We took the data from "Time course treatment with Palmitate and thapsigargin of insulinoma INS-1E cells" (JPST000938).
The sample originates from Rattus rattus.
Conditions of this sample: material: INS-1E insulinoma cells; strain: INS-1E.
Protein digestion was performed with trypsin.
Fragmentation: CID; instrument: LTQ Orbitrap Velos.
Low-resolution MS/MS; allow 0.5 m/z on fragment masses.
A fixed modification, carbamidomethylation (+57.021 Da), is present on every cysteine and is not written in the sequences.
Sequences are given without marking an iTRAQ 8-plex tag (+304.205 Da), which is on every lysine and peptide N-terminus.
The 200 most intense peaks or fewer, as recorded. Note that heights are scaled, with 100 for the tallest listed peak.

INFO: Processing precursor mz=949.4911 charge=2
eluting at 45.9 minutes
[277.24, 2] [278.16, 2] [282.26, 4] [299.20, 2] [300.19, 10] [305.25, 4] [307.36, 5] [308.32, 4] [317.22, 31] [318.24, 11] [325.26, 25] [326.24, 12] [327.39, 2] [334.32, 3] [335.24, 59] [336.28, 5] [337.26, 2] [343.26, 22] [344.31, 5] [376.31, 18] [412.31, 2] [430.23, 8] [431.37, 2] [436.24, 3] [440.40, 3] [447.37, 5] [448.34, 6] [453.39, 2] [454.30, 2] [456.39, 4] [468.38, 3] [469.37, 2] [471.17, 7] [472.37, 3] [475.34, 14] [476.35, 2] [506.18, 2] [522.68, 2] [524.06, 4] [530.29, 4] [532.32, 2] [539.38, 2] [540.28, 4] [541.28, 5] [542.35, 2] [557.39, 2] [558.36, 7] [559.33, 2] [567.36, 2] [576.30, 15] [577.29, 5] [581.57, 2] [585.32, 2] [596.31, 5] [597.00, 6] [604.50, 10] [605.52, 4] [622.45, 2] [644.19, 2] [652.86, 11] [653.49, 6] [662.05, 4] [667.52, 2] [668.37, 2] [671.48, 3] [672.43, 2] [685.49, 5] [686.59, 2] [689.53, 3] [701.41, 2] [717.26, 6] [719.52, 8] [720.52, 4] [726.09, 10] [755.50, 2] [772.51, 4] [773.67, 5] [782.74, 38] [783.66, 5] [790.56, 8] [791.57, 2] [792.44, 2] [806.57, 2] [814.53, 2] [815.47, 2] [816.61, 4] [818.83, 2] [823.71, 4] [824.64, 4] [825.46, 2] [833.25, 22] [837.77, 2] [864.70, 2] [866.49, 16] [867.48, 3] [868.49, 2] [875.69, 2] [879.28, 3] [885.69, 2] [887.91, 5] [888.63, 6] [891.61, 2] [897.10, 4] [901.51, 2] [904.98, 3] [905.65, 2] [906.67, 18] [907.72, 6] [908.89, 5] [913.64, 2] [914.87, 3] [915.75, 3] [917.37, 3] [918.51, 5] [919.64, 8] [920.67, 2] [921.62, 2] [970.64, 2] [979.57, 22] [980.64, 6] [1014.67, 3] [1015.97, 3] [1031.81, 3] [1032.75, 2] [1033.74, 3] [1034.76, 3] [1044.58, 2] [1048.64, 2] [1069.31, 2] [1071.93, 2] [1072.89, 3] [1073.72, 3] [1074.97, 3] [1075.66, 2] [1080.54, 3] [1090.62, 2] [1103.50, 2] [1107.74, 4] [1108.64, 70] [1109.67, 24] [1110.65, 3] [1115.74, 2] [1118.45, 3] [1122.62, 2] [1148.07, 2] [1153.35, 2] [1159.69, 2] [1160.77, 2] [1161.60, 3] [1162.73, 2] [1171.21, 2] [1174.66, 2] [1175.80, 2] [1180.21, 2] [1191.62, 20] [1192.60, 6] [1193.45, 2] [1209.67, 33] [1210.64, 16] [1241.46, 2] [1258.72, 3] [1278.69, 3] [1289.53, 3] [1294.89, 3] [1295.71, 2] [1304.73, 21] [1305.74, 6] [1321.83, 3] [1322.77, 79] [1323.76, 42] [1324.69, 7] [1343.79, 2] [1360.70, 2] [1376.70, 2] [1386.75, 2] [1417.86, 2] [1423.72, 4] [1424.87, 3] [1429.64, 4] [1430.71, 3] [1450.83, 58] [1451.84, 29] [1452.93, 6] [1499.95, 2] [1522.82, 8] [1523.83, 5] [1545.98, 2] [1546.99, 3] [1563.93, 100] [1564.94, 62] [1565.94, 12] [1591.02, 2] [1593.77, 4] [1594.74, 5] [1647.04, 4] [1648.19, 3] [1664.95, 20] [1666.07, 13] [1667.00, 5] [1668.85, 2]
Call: AVEDM(ox)LETLQITQS
Estimated probability: 0.99
PTMs: oxidation on M5 | Precursor mass error: +1.0 ppm | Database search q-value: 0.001 | From protein: ER membrane protein complex subunit 2 (Emc2, B0BNG0) | Position in protein: 284-297 | Stretches of unproven order: Q13-S14
Explained peaks: {"1563.93": "b11", "1322.77": "b9", "1108.64": "b7", "1564.94": "b11 isotope", "335.24": "y3", "1450.83": "b10", "1323.76": "b9 isotope", "1209.67": "b8", "317.22": "y3-H2O", "1451.84": "b10 isotope", "1109.67": "b7 isotope", "979.57": "b6", "1304.73": "b9-H2O", "1191.62": "b8-H2O", "1664.95": "b12", "376.31": "b1", "866.49": "b5", "1210.64": "b8 isotope", "576.30": "y5", "475.34": "b2", "1666.07": "b12 isotope", "604.50": "b3", "719.52": "b4", "790.56": "y7", "1522.82": "y13", "919.64": "y8", "558.36": "y5-H2O", "1192.60": "b8-H2O isotope", "448.34": "y4", "980.64": "b6 isotope", "1305.74": "b9-H2O isotope", "1523.83": "y13 isotope", "447.37": "a2", "577.29": "y5 isotope", "1423.72": "y12", "605.52": "b3 isotope", "720.52": "b4 isotope", "772.51": "y7-H2O", "867.48": "b5 isotope", "689.53": "y6", "1424.87": "y12 isotope", "671.48": "y6-H2O", "1014.67": "y9-H2O", "1545.98": "b11-H2O", "920.67": "y8 isotope", "901.51": "y8-H2O", "791.57": "y7 isotope", "476.35": "b2 isotope"}